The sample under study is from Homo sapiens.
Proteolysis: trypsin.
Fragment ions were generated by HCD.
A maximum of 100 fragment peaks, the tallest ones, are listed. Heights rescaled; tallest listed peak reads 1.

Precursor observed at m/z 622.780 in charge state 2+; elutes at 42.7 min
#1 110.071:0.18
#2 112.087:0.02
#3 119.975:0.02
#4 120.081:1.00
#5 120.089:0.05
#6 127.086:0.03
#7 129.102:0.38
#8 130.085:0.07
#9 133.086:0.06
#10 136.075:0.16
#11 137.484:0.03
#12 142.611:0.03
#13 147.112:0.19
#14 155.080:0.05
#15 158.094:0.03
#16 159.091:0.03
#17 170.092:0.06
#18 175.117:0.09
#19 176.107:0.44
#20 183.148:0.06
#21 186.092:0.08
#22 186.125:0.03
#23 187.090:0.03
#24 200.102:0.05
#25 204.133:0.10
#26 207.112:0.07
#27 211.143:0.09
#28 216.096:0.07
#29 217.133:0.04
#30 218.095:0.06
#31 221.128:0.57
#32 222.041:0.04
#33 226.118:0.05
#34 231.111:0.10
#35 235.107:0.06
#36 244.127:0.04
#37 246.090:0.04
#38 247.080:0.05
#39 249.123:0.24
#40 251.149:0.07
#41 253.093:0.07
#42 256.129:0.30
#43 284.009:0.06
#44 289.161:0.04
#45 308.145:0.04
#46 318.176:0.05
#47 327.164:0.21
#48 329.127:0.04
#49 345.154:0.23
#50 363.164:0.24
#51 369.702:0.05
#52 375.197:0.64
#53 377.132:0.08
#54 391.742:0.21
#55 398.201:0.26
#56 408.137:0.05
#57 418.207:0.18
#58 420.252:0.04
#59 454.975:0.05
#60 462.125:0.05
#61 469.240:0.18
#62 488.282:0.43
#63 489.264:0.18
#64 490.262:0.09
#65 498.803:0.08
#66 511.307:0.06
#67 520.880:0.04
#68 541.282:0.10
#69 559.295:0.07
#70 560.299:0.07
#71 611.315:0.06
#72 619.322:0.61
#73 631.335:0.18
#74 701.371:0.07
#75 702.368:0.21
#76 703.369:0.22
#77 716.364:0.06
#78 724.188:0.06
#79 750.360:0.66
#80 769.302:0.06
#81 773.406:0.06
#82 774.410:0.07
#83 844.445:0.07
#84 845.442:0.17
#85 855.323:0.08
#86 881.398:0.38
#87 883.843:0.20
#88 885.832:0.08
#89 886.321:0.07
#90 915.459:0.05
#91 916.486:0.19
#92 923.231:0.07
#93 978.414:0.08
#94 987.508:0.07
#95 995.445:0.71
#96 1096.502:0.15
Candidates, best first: {"FTNMMMIGGNK isolated at M+1": "90%"}
Theoretical neutral mass: 1242.5559 Da
Share of listed intensity explained: 50%
Protein match: Small ribosomal subunit protein uS7m (MRPS7, Q9Y2R9)
Protein's organism: Homo sapiens
Order taken from the database: F1-T2, G9-N10
Labelled peaks: 120.08 -> immonium F, 995.45 -> y9, 750.36 -> y7, 375.20 -> y4, 619.32 -> y6, 221.13 -> a2, 488.28 -> y5, 881.40 -> y8, 129.10 -> y1-H2O, 363.16 -> b3, 249.12 -> b2, 345.15 -> b3-H2O, 147.11 -> y1, 231.11 -> b2-H2O, 978.41 -> y9-NH3, 377.13 -> internal-NMM, 130.09 -> y1-NH3, 216.10 -> internal-TN, 218.10 -> internal-NM-CO, 318.18 -> y3, 244.13 -> y2-NH3, 246.09 -> internal-NM